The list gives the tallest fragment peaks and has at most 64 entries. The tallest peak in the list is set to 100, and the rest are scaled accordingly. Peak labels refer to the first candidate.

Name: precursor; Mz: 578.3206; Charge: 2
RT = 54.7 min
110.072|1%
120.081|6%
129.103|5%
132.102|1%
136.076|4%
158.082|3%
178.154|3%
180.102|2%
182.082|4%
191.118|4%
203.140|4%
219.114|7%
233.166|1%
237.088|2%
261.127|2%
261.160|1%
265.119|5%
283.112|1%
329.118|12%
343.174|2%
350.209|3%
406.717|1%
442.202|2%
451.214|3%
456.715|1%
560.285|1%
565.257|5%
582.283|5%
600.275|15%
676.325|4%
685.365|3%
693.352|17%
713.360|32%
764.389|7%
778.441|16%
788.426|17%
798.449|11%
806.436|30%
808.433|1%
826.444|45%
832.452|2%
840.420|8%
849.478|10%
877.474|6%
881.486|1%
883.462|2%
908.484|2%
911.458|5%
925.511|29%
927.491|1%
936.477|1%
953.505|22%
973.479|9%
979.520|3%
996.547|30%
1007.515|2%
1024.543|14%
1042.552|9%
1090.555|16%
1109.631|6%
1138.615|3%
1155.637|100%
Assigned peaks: 132.102 = y1, 203.140 = y2, 350.209 = y3, 451.214 = b3, 565.257 = b4, 693.352 = b5, 806.436 = b6, 953.505 = b7, 1024.543 = b8, 676.325 = b5-NH3, 788.426 = b6-H2O, 936.477 = b7-NH3, 1007.515 = b8-NH3, 778.441 = a6, 925.511 = a7, 996.547 = a8, 1155.637 = prec, 120.081 = immonium F, 136.076 = immonium Y
Possible peptides:
  RMYNKIFAI, confident, 99%
Monoisotopic mass: 1154.6270 Da | Precursor error: -0.3 ppm | Share of listed intensity explained: 54% | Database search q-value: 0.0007 | Source protein: Hexokinase HKDC1 (HKDC1, Q2TB90) | Position in protein: 553-561 | Taxon: Homo sapiens | Neutral mass: 1154.627 Da | Residues whose order the peaks leave open: R1-Y3

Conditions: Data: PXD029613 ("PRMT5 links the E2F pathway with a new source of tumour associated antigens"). Derived from Homo sapiens. The peptides were analyzed without enzymatic digestion. Instrument used: Orbitrap Fusion Lumos.